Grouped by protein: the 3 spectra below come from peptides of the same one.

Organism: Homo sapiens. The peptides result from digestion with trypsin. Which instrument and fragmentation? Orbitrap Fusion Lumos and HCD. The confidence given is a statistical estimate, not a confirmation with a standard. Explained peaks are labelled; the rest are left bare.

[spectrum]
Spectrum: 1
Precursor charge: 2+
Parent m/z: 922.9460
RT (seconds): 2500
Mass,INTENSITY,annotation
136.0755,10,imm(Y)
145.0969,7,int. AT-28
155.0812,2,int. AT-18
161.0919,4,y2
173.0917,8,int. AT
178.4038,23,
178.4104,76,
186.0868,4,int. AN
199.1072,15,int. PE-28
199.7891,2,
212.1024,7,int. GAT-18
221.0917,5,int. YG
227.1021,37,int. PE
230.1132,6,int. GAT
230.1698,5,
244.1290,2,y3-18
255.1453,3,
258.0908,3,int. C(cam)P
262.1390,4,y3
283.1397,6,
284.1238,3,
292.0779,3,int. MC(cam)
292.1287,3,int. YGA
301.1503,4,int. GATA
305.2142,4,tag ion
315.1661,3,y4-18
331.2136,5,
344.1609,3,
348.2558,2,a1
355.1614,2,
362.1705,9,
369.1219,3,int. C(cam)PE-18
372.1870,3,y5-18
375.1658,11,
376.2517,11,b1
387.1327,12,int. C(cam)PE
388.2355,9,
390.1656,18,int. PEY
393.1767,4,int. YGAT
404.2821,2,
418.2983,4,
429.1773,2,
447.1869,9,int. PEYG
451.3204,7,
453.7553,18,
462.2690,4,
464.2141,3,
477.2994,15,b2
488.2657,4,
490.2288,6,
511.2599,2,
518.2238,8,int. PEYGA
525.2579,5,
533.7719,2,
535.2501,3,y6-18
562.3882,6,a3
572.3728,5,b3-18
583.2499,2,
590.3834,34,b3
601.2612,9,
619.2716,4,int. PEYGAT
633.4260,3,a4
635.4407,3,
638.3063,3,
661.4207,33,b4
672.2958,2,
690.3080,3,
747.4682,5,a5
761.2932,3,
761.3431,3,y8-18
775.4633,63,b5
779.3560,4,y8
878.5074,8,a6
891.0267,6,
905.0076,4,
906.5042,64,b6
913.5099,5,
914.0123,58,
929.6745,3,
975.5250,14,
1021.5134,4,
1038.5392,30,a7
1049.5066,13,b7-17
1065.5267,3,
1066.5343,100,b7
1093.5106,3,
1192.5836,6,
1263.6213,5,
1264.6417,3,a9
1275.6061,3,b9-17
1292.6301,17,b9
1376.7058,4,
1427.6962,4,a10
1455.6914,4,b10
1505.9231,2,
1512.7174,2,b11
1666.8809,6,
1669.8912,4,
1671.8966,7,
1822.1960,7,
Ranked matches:
1. (tmtpro)-ATIANMC(cam)PEYGATAA (confidence 99%)

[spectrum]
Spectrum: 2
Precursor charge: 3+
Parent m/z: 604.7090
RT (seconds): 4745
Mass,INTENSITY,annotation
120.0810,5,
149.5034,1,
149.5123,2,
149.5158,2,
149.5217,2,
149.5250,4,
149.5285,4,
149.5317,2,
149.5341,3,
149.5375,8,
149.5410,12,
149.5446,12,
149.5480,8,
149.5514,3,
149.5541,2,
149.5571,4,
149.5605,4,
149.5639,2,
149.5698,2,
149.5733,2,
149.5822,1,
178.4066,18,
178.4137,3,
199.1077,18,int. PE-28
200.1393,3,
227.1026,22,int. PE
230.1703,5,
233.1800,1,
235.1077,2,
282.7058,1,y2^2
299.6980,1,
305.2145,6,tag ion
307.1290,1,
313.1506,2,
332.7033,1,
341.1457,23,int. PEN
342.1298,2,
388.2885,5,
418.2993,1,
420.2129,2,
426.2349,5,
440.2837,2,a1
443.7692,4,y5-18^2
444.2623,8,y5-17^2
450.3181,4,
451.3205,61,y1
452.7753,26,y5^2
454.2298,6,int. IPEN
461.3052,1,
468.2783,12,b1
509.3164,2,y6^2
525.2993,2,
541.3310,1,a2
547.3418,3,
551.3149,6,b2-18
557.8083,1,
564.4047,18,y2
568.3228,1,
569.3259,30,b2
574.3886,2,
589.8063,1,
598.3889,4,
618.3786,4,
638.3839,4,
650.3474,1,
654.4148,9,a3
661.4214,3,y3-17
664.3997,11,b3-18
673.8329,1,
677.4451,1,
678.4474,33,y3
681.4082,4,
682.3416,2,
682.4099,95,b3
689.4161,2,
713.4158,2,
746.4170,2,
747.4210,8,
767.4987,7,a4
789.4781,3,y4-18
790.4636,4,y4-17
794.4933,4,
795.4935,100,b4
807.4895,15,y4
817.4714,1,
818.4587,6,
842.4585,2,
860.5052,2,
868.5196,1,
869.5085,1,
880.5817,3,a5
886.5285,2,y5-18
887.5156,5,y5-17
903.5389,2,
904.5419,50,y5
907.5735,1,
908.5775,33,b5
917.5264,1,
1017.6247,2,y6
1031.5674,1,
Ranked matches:
1. (tmtpro)-YTIIIPENLK(tmtpro) (confidence 99%)

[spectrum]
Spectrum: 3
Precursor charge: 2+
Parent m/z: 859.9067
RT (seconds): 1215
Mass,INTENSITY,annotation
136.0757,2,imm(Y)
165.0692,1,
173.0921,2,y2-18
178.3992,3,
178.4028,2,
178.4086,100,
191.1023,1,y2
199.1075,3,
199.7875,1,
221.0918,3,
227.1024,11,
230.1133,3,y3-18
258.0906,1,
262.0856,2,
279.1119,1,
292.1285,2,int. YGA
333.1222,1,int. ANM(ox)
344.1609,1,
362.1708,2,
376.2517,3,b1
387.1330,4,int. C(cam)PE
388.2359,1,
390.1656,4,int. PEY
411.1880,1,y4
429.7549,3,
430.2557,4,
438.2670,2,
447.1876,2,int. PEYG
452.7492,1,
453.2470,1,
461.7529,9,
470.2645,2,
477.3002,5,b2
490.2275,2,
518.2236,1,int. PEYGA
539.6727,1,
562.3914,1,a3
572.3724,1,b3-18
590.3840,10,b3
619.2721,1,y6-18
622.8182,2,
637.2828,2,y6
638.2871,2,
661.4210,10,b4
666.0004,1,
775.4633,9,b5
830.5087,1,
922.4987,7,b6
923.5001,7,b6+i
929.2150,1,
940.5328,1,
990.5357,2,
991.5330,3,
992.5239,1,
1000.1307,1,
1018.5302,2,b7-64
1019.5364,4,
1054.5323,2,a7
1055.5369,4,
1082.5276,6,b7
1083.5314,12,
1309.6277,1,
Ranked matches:
1. (tmtpro)-ATIANM(ox)C(cam)PEYGAT (confidence 99%)

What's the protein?
Cytoplasmic aconitate hydratase (ACO1, P21399).

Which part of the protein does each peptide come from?
ATIANMCPEYGAT (294-306), ATIANMCPEYGATAA (294-308), YTIIIPENLK (835-844).

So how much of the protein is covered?
covered=25; length=889 residues; coverage=3%